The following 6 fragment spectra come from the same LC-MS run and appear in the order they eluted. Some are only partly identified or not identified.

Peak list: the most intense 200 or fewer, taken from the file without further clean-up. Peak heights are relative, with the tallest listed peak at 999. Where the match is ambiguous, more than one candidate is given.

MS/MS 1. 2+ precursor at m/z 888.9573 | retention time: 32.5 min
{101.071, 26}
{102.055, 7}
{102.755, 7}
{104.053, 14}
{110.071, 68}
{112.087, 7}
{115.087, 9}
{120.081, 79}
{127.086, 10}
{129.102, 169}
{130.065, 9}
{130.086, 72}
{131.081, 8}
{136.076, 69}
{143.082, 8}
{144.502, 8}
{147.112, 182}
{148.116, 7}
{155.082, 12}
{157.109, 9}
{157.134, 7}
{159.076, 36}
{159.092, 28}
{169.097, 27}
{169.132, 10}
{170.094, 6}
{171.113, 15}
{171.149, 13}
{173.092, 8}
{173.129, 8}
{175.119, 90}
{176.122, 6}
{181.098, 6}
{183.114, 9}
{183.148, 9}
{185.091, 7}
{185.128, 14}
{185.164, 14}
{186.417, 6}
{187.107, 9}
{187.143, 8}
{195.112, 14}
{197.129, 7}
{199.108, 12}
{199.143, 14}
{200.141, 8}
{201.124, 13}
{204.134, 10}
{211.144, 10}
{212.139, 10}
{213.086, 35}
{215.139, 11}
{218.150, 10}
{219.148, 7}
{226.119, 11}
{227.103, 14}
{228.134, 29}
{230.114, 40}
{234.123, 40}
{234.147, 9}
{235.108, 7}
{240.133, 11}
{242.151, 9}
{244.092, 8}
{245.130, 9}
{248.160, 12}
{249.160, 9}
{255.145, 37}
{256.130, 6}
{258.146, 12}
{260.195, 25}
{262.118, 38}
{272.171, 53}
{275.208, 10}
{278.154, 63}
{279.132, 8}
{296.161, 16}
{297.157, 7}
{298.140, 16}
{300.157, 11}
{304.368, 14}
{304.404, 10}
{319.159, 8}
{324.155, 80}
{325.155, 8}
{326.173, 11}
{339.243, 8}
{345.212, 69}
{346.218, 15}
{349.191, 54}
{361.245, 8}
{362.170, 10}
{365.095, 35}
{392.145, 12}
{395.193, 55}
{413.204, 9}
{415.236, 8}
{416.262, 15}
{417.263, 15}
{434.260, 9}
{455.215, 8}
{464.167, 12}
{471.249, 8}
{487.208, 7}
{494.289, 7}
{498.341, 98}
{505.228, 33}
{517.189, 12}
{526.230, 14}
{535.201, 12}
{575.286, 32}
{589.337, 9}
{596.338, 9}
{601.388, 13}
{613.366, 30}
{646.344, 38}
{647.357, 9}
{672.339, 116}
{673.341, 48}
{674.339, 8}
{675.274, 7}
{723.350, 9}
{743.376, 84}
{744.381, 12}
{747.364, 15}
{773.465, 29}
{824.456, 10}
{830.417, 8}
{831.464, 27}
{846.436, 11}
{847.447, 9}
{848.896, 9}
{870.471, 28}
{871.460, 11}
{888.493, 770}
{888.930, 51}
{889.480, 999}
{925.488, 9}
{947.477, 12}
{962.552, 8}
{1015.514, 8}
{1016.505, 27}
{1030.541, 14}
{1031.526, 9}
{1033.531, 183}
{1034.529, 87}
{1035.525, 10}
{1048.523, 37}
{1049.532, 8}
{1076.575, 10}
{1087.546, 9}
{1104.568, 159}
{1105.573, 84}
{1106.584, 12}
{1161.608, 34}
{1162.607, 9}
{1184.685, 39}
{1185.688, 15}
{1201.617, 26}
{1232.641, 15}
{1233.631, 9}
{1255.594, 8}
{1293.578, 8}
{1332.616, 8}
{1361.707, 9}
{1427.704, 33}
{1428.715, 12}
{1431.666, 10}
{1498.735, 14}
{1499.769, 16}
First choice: RFLALTESDAPPEAMK as its M+1 isotope
Probability correct: 99%
Explained intensity: 32%
Bond coverage: 8 of 15
Marked peaks: immonium E = 102.055, immonium M = 104.053, immonium R-NH3 = 112.087, immonium F = 120.081, y1-H2O = 129.102, y1-NH3 = 130.086, y1 = 147.112, y1 iso1 = 148.116, y2 = 278.154, int PEA = 298.140, int PPE = 324.155, int PPE iso1 = 325.155, y3 = 349.191, int APPE = 395.193, int PPEAM = 526.230, y5 = 575.286, b5 = 601.388, y6 = 672.339, y6 iso1 = 673.341, y6 iso2 = 674.339, y7 = 743.376, y7 iso1 = 744.381, b7 = 831.464, b9-H2O = 1015.514, b9-NH3 = 1016.505, b9 = 1033.531, b9 iso1 = 1034.529, b9 iso2 = 1035.525, a10 = 1076.575, b10-NH3 = 1087.546, b10 = 1104.568, b10 iso1 = 1105.573, b10 iso2 = 1106.584, b11 = 1201.617, b13 = 1427.704, b13 iso1 = 1428.715, b14 = 1498.735

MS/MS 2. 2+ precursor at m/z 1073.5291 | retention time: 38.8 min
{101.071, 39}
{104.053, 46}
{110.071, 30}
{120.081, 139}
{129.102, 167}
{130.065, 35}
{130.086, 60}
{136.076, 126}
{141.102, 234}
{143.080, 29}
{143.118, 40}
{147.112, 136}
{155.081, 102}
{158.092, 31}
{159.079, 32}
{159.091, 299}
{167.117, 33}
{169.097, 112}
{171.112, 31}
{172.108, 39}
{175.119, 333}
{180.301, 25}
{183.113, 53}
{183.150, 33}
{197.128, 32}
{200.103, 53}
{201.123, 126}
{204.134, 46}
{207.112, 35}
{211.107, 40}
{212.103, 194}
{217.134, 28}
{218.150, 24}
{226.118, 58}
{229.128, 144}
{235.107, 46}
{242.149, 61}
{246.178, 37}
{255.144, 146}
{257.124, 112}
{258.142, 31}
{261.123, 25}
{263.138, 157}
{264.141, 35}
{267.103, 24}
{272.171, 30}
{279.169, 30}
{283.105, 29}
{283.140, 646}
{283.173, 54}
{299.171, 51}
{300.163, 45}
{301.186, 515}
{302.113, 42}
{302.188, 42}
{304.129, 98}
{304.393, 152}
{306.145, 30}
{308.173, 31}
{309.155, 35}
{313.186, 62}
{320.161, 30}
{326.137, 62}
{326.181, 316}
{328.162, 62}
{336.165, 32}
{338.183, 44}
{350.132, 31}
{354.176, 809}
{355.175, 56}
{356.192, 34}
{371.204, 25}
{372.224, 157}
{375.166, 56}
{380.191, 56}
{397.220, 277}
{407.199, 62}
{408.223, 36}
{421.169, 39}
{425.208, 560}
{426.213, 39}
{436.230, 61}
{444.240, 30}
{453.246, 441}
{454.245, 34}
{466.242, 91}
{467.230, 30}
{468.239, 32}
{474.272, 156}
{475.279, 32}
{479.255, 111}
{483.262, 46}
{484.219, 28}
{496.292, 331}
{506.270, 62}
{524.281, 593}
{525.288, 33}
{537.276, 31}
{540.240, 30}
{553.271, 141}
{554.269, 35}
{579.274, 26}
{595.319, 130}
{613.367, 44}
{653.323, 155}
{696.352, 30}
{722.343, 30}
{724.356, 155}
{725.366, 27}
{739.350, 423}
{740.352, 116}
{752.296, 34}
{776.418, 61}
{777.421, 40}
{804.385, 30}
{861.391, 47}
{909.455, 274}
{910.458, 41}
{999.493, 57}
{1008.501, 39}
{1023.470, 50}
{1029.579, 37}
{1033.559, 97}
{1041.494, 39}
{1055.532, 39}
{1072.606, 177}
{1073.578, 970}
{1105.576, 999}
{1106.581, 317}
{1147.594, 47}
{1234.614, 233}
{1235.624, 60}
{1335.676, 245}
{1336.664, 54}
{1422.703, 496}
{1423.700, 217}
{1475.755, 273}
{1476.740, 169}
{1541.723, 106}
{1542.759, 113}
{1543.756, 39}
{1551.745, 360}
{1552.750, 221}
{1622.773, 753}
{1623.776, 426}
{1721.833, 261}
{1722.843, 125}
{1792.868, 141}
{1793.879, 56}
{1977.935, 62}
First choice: APGGAAVAESTEPVGIWSGAYR
Probability correct: 99%
Explained intensity: 64%
Bond coverage: 17 of 21
Marked peaks: immonium Y = 136.076, a2 = 141.102, int AA = 143.080, int AV-CO = 143.118, int PG = 155.081, y1-NH3 = 158.092, immonium W = 159.091, b2 = 169.097, int AV = 171.112, y1 = 175.119, int PV = 197.128, int GAA = 200.103, int AY-CO = 207.112, int PGG = 212.103, b3 = 226.118, int AY = 235.107, int AAV = 242.149, a4 = 255.144, int GGAA = 257.124, b4 = 283.140, int GAAV = 299.171, int AAVA = 313.186, a5 = 326.181, b5-H2O = 336.165, y2 = 338.183, b5 = 354.176, a6 = 397.220, b6-H2O = 407.199, b6 = 425.208, b6 iso1 = 426.213, int PGGAAV = 453.246, int PGGAAV iso1 = 454.245, y4 = 466.242, b7-H2O = 506.270, b7 = 524.281, b7 iso1 = 525.288, y5 = 553.271, y5 iso1 = 554.269, b8 = 595.319, b9 = 724.356, y6 = 739.350, y6 iso1 = 740.352, y8 = 909.455, y8 iso1 = 910.458, b12-H2O = 1023.470, b12 = 1041.494, y10 = 1105.576, y10 iso1 = 1106.581, y11 = 1234.614, y11 iso1 = 1235.624, y12 = 1335.676, y13 = 1422.703, y13 iso1 = 1423.700, y14 = 1551.745, y14 iso1 = 1552.750, y15 = 1622.773, y15 iso1 = 1623.776, y16 = 1721.833, y16 iso1 = 1722.843, y17 = 1792.868, y17 iso1 = 1793.879, y20 = 1977.935

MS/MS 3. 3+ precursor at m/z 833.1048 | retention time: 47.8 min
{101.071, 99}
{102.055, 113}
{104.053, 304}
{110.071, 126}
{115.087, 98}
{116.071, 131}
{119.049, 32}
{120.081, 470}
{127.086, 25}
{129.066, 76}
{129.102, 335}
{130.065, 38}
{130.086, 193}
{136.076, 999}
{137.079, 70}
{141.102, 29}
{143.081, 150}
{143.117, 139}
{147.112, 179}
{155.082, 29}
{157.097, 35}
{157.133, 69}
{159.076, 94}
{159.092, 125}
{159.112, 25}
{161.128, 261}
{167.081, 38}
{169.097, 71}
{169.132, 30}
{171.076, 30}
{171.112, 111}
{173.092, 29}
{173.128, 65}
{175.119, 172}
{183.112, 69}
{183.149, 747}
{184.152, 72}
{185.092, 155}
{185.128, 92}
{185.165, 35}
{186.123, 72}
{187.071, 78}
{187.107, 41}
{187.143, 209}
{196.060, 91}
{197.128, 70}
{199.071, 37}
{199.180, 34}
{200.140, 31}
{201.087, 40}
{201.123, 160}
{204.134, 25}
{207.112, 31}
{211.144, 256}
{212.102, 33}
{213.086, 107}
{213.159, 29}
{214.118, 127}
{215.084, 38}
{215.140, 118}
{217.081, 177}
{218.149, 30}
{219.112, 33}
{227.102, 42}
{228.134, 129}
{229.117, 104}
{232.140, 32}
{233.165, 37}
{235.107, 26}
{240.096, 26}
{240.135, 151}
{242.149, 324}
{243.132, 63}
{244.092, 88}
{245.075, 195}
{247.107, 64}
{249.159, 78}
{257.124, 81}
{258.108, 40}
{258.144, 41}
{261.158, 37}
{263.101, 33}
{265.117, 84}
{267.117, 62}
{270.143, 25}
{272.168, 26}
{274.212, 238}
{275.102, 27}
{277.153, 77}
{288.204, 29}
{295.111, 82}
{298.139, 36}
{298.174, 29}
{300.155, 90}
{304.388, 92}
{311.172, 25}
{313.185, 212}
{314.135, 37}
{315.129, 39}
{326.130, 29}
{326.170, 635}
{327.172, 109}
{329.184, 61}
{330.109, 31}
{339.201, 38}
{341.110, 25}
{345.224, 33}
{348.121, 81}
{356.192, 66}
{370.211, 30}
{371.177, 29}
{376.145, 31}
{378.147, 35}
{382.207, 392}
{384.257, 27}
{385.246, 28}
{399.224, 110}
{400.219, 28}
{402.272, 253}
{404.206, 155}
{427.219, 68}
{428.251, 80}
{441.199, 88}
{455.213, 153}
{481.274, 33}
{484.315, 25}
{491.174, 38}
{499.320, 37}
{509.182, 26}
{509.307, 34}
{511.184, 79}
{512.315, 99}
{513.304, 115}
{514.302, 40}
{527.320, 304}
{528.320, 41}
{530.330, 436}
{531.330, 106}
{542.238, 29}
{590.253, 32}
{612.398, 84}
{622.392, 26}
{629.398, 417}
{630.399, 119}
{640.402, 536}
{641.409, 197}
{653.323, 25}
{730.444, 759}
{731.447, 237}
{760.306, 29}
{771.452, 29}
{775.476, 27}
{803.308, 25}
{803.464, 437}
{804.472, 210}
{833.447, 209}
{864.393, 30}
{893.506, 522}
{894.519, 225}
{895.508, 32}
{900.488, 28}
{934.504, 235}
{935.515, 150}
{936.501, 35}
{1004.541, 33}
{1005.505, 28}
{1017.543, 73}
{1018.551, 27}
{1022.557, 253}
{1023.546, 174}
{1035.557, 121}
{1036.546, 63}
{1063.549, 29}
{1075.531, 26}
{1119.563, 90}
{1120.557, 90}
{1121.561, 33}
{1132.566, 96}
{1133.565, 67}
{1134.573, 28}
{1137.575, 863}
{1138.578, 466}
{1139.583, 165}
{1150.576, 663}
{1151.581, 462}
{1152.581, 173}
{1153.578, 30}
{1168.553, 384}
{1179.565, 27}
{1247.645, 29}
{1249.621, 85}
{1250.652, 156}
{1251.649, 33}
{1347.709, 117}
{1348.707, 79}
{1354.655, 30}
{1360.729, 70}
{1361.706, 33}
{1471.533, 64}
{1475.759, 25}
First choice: unknown

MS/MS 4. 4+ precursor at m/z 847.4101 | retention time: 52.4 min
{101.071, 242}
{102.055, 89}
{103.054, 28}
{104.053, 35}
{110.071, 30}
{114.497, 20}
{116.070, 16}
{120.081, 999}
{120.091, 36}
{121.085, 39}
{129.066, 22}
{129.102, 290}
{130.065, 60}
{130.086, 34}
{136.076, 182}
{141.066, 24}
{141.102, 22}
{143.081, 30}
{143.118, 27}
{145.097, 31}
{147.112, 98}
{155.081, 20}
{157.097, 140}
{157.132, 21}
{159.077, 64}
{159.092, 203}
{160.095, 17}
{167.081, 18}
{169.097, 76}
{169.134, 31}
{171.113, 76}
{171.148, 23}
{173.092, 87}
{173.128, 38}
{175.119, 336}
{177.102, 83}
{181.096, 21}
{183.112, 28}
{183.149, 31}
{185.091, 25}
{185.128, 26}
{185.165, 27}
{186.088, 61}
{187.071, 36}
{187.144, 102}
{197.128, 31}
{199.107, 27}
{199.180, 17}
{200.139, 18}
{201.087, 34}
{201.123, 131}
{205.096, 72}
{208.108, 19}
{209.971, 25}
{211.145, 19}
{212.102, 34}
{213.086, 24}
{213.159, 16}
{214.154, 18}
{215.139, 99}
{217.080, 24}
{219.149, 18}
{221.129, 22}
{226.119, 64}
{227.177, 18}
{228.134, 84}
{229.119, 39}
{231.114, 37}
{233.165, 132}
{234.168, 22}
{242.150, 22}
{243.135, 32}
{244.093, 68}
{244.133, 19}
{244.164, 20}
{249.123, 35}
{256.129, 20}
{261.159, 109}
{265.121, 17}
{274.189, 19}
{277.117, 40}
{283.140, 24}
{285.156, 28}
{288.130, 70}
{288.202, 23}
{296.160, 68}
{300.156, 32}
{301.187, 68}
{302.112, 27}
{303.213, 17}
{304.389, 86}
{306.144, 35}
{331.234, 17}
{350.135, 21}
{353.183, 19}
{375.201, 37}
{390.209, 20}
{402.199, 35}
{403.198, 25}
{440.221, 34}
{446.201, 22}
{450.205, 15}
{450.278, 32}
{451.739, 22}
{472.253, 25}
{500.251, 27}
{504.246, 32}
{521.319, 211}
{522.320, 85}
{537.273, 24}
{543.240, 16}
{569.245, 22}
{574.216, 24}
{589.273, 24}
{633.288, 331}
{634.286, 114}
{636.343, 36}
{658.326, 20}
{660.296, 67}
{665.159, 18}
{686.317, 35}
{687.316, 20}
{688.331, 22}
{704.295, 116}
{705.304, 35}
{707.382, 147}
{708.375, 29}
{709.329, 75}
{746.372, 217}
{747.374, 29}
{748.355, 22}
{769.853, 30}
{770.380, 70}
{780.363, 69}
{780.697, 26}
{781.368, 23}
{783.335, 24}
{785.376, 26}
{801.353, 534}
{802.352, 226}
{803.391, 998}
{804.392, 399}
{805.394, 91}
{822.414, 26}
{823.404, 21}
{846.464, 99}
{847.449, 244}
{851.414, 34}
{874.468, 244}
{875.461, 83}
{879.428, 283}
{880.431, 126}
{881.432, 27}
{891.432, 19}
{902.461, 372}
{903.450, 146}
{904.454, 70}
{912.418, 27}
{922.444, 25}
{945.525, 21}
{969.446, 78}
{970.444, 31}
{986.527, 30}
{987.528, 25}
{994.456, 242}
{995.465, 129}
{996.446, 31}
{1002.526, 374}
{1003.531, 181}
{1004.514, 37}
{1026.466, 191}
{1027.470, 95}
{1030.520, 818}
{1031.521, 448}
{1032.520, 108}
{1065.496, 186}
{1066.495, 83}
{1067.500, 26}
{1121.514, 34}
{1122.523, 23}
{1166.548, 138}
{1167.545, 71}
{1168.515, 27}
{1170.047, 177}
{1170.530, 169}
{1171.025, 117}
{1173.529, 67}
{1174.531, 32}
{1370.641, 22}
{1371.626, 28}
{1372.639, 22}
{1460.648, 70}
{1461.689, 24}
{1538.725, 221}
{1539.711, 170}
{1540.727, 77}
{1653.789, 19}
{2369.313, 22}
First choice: AFENELGVQPPTGFWDPAGFTKDGDADAFKR as its M+3 isotope
Probability correct: 85%
Explained intensity: 23%
Bond coverage: 11 of 30
Marked peaks: immonium Q = 101.071, immonium E = 102.055, immonium F = 120.081, immonium F iso1 = 121.085, immonium W = 159.092, immonium W iso1 = 160.095, y1 = 175.119, int PAG = 226.119, int GDA = 244.093, int PTG = 256.129, y4(2+) = 261.159, int GVQ = 285.156, int PPT = 296.160, int ELG = 300.156, y2 = 303.213, int TGF = 306.144, int PPTG = 353.183, int TKDG = 402.199, int PTGF = 403.198, y8(2+) = 440.221, y3 = 450.278, y14(3+) = 500.251, y4 = 521.319, y4 iso1 = 522.320, b5-NH3 = 574.216, int PTGFW = 589.273, y5 = 636.343, b6-H2O = 686.317, b6-H2O iso1 = 687.316, y6 = 707.382, y7 = 822.414, y8 = 879.428, y8 iso1 = 880.431, y8 iso2 = 881.432, y9 = 994.456, y9 iso1 = 995.465, y27(2+) = 1461.689

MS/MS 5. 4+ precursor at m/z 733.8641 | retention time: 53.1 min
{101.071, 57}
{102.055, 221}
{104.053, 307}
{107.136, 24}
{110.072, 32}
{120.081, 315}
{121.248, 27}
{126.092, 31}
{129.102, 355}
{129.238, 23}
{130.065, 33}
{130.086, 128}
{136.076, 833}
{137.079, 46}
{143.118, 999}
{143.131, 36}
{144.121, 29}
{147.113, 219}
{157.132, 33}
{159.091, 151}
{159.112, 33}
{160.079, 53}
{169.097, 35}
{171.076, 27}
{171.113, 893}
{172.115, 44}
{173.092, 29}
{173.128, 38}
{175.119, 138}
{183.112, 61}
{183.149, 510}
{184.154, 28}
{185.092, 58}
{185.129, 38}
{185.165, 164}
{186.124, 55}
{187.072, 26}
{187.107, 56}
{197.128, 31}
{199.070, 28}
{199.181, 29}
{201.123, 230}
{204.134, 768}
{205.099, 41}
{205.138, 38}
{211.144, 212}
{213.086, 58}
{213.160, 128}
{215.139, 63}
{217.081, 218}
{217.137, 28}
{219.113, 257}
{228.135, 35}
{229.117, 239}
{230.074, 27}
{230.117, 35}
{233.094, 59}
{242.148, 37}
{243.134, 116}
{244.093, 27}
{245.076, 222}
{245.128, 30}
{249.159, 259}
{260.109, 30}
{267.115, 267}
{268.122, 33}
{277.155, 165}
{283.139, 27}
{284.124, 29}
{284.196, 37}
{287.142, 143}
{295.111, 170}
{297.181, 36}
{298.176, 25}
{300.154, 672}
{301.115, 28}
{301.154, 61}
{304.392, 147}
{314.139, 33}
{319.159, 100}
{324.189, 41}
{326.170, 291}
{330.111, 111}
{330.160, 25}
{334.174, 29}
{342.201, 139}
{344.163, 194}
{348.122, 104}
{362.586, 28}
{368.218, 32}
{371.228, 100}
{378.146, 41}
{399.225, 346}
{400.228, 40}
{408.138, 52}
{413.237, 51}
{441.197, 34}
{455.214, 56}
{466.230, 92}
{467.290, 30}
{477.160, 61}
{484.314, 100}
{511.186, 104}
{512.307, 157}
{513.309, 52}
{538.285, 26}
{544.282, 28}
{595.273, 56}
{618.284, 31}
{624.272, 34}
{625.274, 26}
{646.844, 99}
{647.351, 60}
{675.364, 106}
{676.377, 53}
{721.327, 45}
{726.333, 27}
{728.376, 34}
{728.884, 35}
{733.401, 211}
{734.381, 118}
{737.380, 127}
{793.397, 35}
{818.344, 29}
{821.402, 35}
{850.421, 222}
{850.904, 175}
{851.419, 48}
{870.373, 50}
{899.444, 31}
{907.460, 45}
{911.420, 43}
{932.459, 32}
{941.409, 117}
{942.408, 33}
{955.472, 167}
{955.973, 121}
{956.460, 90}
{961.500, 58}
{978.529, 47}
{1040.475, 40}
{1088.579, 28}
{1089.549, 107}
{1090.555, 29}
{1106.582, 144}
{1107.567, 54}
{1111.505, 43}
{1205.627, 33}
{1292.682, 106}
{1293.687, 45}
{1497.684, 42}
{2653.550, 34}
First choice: GLEVLYMTDPIDEYTVQQLKEFDGK as its M+1 isotope
Probability correct: 99%
Explained intensity: 74%
Bond coverage: 15 of 24
Marked peaks: immonium Q = 101.071, immonium E = 102.055, immonium M = 104.053, immonium F = 120.081, y1-H2O = 129.102, y1-NH3 = 130.086, immonium Y = 136.076, immonium Y iso1 = 137.079, a2 = 143.118, a2 iso1 = 144.121, y1 = 147.113, b2 = 171.113, b2 iso1 = 172.115, int TV-CO = 173.128, int TV-H2O = 183.112, int PI-CO = 183.149, int PI-CO iso1 = 184.154, int DP-CO = 185.092, int VL-CO = 185.165, y2-H2O = 186.124, y2-NH3 = 187.107, int TD-H2O = 199.070, int TV = 201.123, y2 = 204.134, int MT-CO = 205.099, y2 iso1 = 205.138, int PI = 211.144, int DP = 213.086, int VL = 213.160, int LE-CO = 215.139, int TD = 217.081, int VQ = 228.135, int EV = 229.117, int MT = 233.094, int QL = 242.148, int LE = 243.134, int DE = 245.076, int LY-CO = 249.159, int YM-CO = 267.115, int YM-CO iso1 = 268.122, int LY = 277.155, int YM = 295.111, b3 = 300.154, b3 iso1 = 301.154, y3 = 319.159, int LEV-H2O = 324.189, int DPI = 326.170, int MTD-H2O = 330.111, int LEV = 342.201, int MTD = 348.122, a4 = 371.228, b4 = 399.225, b4 iso1 = 400.228, int DEY = 408.138, int DPID = 441.197, int PIDE = 455.214, y4 = 466.230, a5 = 484.314, int YMTD = 511.186, b5 = 512.307, b5 iso1 = 513.309, y5 = 595.273, y11(2+) = 646.844, y11(2+) iso1 = 647.351, b6 = 675.364, y12(2+) = 728.376, y12(2+) iso1 = 728.884, y14(2+) = 850.421, b8 = 907.460, y16(2+) = 955.472, y16(2+) iso1 = 955.973, y11 = 1292.682, y11 iso1 = 1293.687

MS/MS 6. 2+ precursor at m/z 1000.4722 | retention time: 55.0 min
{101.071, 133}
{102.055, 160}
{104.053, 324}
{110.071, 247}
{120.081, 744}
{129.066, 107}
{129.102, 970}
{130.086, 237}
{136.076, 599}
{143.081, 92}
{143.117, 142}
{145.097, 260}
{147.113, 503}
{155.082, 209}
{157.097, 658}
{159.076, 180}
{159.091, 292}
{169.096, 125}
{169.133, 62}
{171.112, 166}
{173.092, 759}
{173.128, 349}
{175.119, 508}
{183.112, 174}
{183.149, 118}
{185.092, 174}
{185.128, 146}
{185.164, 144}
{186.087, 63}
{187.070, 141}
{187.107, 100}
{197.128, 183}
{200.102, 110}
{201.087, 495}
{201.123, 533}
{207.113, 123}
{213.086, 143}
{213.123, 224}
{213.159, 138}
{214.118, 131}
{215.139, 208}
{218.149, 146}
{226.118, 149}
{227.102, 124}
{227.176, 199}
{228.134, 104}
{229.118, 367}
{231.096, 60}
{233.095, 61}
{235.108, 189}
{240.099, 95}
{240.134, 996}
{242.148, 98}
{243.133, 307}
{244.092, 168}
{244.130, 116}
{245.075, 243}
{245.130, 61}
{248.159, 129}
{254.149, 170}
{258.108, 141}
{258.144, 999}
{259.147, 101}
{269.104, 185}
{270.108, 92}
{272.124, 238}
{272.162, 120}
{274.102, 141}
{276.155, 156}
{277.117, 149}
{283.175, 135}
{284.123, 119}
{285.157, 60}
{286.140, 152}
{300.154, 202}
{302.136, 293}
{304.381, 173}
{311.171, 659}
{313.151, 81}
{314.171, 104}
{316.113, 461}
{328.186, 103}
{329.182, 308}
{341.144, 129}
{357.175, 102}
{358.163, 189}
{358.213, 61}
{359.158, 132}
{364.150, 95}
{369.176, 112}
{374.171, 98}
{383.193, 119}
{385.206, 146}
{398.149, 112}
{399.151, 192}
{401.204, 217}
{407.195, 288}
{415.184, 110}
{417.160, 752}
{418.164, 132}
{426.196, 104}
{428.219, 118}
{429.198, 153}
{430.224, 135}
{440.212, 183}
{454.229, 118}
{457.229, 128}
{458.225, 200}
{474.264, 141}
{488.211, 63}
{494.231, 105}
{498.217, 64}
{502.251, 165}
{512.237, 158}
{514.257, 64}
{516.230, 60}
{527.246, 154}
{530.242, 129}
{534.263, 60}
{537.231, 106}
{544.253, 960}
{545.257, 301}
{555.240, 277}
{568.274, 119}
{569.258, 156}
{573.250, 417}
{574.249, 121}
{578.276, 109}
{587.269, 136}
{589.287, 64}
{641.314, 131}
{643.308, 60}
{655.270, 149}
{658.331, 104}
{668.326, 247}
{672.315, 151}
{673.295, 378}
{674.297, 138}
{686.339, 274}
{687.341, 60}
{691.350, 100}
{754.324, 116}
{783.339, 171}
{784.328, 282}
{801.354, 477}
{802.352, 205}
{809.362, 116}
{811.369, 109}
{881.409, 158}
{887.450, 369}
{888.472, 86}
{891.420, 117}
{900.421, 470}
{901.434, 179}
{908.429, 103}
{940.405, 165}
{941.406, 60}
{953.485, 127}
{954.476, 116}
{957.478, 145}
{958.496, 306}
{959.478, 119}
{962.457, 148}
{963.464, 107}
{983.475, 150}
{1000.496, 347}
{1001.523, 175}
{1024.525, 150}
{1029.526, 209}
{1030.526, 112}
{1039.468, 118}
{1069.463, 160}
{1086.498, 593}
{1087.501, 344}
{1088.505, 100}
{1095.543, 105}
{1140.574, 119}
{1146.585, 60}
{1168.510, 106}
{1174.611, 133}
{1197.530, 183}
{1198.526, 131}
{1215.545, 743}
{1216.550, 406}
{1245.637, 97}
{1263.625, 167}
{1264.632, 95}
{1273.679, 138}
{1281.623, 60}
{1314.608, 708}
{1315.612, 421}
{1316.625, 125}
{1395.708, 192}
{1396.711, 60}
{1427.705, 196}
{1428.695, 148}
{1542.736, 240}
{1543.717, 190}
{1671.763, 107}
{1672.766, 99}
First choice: no peptide assigned

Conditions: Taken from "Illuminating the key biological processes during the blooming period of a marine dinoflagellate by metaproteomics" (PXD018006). Sample from Prorocentrum donghaiense. Metaproteomic comparison of field-collected cells of the bloom-forming marine dinoflagellate Prorocentrum donghaiense at non-bloom, mid-bloom and late-bloom stages, asking how high biomass growth is sustained under low CO2 and inorganic nutrients. The deposited runs appear to be high-pH fractions of peptide samples. Trypsin digestion, Strata-X C18 desalting, high-pH reversed-phase fractionation into 10 fractions, each analysed twice by nano-LC-MS/MS on a Q Exactive HF, data-dependent top-30 acquisition, label-free. Sample conditions: material: cells (field phytoplankton); setting: coastal sea, dinoflagellate bloom area; extract: tryptic peptides, high-pH reversed-phase fraction. Enzyme used for proteolysis: trypsin. Instrument: Q Exactive HF; fragmentation: HCD.